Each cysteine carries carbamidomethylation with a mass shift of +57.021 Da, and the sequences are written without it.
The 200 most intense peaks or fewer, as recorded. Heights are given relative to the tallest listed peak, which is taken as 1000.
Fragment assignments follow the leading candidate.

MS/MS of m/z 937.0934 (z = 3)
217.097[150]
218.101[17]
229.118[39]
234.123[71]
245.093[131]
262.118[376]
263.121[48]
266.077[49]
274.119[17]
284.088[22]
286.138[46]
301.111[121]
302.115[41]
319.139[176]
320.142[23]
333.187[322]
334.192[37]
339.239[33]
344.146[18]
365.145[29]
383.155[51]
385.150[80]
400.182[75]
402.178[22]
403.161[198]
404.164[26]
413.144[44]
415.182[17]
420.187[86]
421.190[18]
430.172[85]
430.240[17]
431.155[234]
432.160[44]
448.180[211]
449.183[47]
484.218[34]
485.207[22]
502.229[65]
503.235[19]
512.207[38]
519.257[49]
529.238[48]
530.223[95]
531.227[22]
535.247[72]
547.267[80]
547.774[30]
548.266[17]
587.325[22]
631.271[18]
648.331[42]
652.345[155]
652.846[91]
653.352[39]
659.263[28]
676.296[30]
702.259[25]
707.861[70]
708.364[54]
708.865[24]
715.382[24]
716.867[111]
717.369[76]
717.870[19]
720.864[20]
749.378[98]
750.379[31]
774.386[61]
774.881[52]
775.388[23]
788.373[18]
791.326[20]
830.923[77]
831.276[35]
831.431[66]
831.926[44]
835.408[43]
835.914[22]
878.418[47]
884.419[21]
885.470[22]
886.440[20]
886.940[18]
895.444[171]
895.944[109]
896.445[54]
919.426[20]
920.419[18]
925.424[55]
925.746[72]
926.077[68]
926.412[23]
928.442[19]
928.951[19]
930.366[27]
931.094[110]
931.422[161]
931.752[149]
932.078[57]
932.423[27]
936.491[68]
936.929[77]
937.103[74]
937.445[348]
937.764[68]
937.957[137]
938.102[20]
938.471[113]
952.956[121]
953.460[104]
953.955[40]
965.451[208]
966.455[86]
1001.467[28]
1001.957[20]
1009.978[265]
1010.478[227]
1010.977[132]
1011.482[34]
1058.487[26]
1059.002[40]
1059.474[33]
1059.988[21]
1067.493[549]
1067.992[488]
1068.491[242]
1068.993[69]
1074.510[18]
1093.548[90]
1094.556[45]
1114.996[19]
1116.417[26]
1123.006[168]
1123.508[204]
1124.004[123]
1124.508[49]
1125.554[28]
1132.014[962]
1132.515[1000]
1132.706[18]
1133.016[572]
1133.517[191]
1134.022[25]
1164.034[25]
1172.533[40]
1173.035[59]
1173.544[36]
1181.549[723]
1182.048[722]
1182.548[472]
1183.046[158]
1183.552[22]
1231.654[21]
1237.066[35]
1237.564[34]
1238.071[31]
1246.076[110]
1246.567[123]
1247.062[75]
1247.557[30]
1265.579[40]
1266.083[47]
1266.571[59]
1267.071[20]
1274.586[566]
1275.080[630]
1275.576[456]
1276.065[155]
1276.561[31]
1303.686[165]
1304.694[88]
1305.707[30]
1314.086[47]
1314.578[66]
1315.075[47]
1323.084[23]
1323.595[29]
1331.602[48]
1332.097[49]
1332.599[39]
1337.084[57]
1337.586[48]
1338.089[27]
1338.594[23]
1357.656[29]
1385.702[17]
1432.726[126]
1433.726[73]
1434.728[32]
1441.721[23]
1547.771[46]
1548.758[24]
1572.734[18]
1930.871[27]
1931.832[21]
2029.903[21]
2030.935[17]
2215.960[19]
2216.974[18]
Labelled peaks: 1132.52 y_20(2+)+i, 1132.01 y_20(2+), 1275.08 y_23(2+)+i, 1133.02 y_20(2+)+2i, 1274.59 y_23(2+), 1067.49 y_19(2+), 1067.99 y_19(2+)+i, 1275.58 y_23(2+)+2i, 262.12 b_2, 333.19 y_3, 1009.98 y_18(2+), 1068.49 y_19(2+)+2i, 431.16 b_4-NH3, 1010.48 y_18(2+)+i, 448.18 b_4, 965.45 y_9, 1123.51 y_20-H2O(2+)+i, 1133.52 y_20(2+)+3i, 319.14 b_3, 895.44 y_16(2+), 1123.01 y_20-H2O(2+), 1303.69 y_12, 931.42 prec-H2O(3+)+i, 652.35 y_12(2+), 931.75 prec-H2O(3+)+2i, 1010.98 y_18(2+)+2i, 245.09 b_2-NH3, 1432.73 y_13, 1246.57 y_22(2+)+i, 1124.00 y_20-H2O(2+)+2i, 952.96 y_17(2+), 716.87 y_13(2+), 1246.08 y_22(2+), 931.09 prec-H2O(3+), 895.94 y_16(2+)+i, 953.46 y_17(2+)+i, 749.38 y_7, 530.22 b_5-NH3, 652.85 y_12(2+)+i, 1093.55 y_10, 1304.69 y_12+i, 420.19 a_4, 966.46 y_9+i, 430.17 b_4-H2O, 830.92 y_15(2+), 717.37 y_13(2+)+i, 400.18 int NGEV, 1247.06 y_22(2+)+2i, 1433.73 y_13+i, 535.25 y_5, 234.12 a_2, 707.86 y_13-H2O(2+), 1068.99 y_19(2+)+3i, 831.43 y_15(2+)+i, 774.39 y_14(2+), 1173.04 b_21-H2O(2+)+i, 708.36 y_13-H2O(2+)+i, 896.45 y_16(2+)+2i, 1332.10 y_24(2+)+i, 1124.51 y_20-H2O(2+)+3i, 529.24 b_5-H2O, 263.12 b_2+i, 1331.60 y_24(2+), 878.42 y_8, 1266.08 y_23-H2O(2+)+i, 449.18 b_4+i, 286.14 int GEV, 1094.56 y_10+i, 831.93 y_15(2+)+2i, 432.16 b_4-NH3+i, 648.33 y_6, 953.96 y_17(2+)+2i, 1265.58 y_23-H2O(2+), 1172.53 b_21-H2O(2+), 1332.60 y_24(2+)+2i, 229.12 int EV, 653.35 y_12(2+)+2i, 334.19 y_3+i, 1173.54 b_21-H2O(2+)+2i, 1237.07 y_22-H2O(2+), 1011.48 y_18(2+)+3i, 1237.56 y_22-H2O(2+)+i, 339.24 int PIK, 1434.73 y_13+2i, 1238.07 y_22-H2O(2+)+2i, 750.38 y_7+i, 1247.56 y_22(2+)+3i, 1305.71 y_12+2i, 676.30 b_6, 1323.60 y_24-NH3(2+)+i, 659.26 b_6-NH3, 1001.47 y_18-NH3(2+), 1058.49 y_19-H2O(2+), 708.87 y_13-H2O(2+)+2i, 1323.08 y_24-NH3(2+), 320.14 b_3+i, 531.23 b_5-NH3+i, 886.44 y_16-H2O(2+), 791.33 b_7, 717.87 y_13(2+)+2i, 344.15 int VED, 886.94 y_16-H2O(2+)+i, 421.19 a_4+i, 415.18 int GEVE
Possible sequences: {"FNGEVEDNDELDEPIKSETLSDGTR": "99%"}
Chemical formula: C116H181N31O50 | Mass error: +0.4 ppm | Intensity explained: 69%

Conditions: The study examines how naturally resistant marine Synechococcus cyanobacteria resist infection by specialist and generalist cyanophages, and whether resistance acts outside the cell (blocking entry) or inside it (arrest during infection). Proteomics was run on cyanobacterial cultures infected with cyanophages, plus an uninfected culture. Experimental condition: organism: Synechococcus; treatment: cyanophage infection. The proteins underwent trypsin digestion. The mass spectrometer used was Q Exactive, with HCD as the fragmentation method.